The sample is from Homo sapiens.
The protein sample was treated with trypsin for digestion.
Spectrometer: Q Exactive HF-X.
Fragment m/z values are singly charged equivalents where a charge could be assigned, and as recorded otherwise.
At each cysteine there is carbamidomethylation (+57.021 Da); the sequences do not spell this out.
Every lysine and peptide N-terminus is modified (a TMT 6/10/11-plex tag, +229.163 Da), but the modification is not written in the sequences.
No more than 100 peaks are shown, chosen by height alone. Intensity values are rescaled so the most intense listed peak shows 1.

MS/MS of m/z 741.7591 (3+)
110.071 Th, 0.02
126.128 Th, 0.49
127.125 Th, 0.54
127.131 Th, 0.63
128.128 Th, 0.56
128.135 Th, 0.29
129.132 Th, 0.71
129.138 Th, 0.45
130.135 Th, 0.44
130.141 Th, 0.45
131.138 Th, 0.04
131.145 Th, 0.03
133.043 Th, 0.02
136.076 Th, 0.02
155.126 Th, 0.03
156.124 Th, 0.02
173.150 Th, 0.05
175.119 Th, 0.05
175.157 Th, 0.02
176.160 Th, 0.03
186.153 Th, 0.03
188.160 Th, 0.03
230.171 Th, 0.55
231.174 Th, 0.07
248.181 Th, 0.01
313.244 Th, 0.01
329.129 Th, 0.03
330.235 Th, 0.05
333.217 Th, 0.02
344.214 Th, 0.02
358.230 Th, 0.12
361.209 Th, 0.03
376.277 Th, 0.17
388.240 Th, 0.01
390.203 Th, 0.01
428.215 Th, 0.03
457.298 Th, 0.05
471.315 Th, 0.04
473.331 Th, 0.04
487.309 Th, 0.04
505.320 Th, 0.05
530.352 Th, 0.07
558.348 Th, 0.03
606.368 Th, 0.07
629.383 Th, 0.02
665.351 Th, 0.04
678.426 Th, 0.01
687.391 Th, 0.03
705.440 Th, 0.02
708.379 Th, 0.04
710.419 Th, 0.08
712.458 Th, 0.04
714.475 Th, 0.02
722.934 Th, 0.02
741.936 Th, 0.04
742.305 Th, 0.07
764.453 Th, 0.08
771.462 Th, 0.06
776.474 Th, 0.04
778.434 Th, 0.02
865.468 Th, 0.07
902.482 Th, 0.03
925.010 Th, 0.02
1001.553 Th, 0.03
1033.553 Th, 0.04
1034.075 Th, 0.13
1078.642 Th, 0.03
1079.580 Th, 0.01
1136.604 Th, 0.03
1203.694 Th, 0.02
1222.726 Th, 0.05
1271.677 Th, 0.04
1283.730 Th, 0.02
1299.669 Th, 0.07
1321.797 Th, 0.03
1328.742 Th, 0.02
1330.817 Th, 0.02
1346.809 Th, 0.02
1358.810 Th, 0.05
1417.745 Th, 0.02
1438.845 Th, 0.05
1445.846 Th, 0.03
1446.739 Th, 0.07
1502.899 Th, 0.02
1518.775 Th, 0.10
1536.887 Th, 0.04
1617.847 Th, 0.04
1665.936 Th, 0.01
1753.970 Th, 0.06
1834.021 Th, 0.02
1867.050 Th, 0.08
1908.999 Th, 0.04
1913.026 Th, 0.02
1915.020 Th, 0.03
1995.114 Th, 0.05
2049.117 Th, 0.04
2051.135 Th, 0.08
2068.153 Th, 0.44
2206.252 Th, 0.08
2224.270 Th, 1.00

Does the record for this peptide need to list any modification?
No, none to report.

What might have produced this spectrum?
{"QLSESQVKSLCEK": "very high"}

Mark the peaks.
- y1, 376.277
- y2, 505.320
- y3, 665.351
- y4, 778.434
- y5, 865.468
- y6, 1222.726
- y7, 1321.797
- y9, 1536.887
- y10, 1665.936
- b1, 358.230
- b2, 471.315
- b3, 558.348
- b4, 687.391
- b6, 902.482
- b7, 1001.553
- b8, 1358.810
- b9, 1445.846
- y2-H2O, 487.309
- y12-NH3^2, 925.010
- a1, 330.235
- a3, 530.352
- a8, 1330.817
- Imm-C(cam), 133.043
- cleaved tag, 230.171
- reporter ion, 126.128
- reporter ion, 127.125
- reporter ion, 127.131
- reporter ion, 128.128
- reporter ion, 128.135
- reporter ion, 129.132
- reporter ion, 129.138
- reporter ion, 130.135
- reporter ion, 130.141
- reporter ion, 131.138
- reporter ion, 131.145
- cleaved tag+i, 231.174

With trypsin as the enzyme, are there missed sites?
Cleavage was missed after K8, for a total of 1.

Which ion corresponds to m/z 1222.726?
The peak at m/z 1222.726 is assigned to y6, which represents the last 6 residues (KSLCEK), charge 1+.

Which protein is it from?
Serine/threonine-protein phosphatase 2A catalytic subunit alpha isoform (PPP2CA, P67775), residues 22 to 34.

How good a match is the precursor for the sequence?
The error is +0.3 ppm relative to the theoretical m/z of 741.7589.